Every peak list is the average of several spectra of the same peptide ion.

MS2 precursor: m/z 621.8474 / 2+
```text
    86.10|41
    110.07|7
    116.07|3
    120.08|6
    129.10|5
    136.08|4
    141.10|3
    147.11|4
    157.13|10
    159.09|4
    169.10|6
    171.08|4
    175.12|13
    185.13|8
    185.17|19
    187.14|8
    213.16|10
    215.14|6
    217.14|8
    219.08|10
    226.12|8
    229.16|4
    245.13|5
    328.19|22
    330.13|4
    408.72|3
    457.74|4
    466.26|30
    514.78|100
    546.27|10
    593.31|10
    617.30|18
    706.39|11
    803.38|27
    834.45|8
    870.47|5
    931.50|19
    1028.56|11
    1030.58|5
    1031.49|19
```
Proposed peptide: LTPPQISSLMR (99%)
Modified residues: none
Formula: C54H95N15O16S
Explained intensity: 57%
Bonds covered: 6 of 10
Order taken from the database: L1-T2, S7-M10
Ion assignments: imm. L/I 86.10, y1 175.12, a2 187.14, b2 215.14, int. LM-28 217.14, int. PQ 226.12, int. LM 245.13, y7-18^2 408.72, y8-17^2 457.74, y8^2 466.26, y9^2 514.78, y5 593.31, y6 706.39, y7 834.45, y8 931.50, y9 1028.56

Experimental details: organism=Escherichia coli. Fragment ions were generated by HCD.